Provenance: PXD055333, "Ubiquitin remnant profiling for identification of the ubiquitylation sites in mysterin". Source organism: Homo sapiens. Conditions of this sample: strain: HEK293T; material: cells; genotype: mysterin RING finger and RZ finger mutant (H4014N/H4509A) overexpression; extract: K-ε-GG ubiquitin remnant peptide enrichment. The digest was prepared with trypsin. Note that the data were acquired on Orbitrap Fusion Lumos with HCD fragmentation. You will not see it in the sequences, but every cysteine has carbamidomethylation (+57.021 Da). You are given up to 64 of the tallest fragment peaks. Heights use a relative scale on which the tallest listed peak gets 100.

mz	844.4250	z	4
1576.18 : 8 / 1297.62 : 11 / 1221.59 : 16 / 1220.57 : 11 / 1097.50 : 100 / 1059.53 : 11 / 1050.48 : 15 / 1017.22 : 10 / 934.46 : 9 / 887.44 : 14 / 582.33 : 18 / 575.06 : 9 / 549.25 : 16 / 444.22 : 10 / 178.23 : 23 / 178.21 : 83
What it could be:
1. MK[GG]EIAEAYLGYPVTNAVITVPAYFNDSQR, tentative, 60%
Neutral mass: 3373.671 Da
Identified fragments: 444.22 -> b7++; 549.25 -> y9++; 582.33 -> internal PVTNAV; 887.44 -> b7; 1050.48 -> b8; 1097.50 -> y9; 1220.57 -> b10; 1297.62 -> y11